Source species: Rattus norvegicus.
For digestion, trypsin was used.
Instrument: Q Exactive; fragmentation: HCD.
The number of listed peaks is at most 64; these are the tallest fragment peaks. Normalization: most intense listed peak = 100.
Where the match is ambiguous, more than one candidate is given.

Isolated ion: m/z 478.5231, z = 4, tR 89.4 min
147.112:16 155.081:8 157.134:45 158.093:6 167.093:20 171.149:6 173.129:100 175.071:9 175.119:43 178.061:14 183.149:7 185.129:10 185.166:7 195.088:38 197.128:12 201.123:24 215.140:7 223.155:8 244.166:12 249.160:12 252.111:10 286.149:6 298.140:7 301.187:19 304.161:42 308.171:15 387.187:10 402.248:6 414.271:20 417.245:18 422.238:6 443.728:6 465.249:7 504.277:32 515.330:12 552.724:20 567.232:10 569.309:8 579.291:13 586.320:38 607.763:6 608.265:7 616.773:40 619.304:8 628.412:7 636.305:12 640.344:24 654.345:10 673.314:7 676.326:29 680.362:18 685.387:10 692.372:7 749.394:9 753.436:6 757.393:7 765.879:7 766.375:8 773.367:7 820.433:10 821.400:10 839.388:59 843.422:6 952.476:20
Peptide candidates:
1. (pyro)-EIGTHKPLPGITVGDIGPK, 35%
2. something unlisted, 65%
Precursor neutral mass: 1910.063 Da
Ions assigned: 147.112 y_1 +K | 244.166 y_2 +P | 301.187 y_3 +G | 414.271 y_4 +I | 586.320 y_6 +GD | 685.387 y_7 +V | 197.128 a_2